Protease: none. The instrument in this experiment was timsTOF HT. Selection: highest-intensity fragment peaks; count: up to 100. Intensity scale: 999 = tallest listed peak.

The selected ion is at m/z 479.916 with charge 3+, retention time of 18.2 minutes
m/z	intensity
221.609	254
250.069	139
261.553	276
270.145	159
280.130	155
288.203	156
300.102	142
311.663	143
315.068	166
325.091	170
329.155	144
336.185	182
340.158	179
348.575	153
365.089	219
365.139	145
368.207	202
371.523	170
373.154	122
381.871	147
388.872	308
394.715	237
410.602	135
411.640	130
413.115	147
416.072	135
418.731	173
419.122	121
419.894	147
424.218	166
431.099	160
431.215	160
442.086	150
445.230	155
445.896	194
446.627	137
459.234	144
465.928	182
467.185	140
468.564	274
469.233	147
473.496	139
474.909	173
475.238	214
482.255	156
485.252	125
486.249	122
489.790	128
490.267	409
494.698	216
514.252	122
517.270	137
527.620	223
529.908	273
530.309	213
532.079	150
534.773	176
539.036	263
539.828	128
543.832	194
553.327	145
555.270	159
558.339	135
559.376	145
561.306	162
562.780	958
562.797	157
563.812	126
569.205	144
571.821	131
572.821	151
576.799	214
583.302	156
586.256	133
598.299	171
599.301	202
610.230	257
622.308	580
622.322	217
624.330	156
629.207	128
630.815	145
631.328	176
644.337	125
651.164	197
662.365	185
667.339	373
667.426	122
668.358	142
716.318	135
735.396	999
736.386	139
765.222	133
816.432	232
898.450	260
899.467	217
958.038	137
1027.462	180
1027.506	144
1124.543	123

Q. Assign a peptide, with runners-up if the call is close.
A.
#1 NKAPEYLHRFY (0.99)

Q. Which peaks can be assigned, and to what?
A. 735.396 y5 | 562.780 y8 2+ | 622.308 y4 | 898.450 y6 | 816.432 b7 | 368.207 y5 2+ | 598.299 y9 2+ | 329.155 y2 | 1027.506 y7 | 311.663 y4 2+ | 485.252 y3 | 1124.543 y8 | 514.252 y7 2+